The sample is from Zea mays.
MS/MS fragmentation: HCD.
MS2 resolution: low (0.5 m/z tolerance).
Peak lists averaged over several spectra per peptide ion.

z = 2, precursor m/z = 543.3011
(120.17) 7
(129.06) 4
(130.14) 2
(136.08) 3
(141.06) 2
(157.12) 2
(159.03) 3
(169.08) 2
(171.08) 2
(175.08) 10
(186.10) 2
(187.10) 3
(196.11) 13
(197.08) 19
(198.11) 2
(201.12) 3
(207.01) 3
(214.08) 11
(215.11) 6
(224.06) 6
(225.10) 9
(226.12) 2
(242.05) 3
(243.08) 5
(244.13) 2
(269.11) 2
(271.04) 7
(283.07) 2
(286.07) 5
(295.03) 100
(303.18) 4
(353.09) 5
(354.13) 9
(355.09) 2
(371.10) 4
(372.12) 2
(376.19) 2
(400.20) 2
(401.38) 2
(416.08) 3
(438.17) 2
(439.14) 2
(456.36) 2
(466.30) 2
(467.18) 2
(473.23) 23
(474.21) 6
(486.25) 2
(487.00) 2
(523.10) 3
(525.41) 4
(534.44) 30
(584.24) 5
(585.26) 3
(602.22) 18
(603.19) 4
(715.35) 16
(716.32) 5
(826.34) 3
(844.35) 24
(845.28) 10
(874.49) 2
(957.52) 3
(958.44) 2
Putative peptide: QLELEGIQR
Est. probability: 0.99
Next best: none found
PTMs: none
Chemical formula: C46H80N14O16
Theoretical neutral mass: 1084.5877 Da
Matched intensity: 49%
Backbone bonds with an ion: 8 of 8
Protein's organism: Zea mays
Fragment matches: y1 = 175.08, y2 = 303.18, y3 = 416.08, y4 = 473.23, y5 = 602.22, y6 = 715.35, y7 = 844.35, y8 = 957.52, b2 = 242.05, b3 = 371.10, y2-NH3 = 286.07, y5-H2O = 584.24, y7-H2O = 826.34, b2-H2O = 224.06, b2-NH3 = 225.10, b3-H2O = 353.09, b3-NH3 = 354.13, a2 = 214.08, precursor-H2O^2+ = 534.44, b3-NH3 13C = 355.09, y4 13C = 474.21, y5 13C = 603.19, y6 13C = 716.32, y7 13C = 845.28, y8 13C = 958.44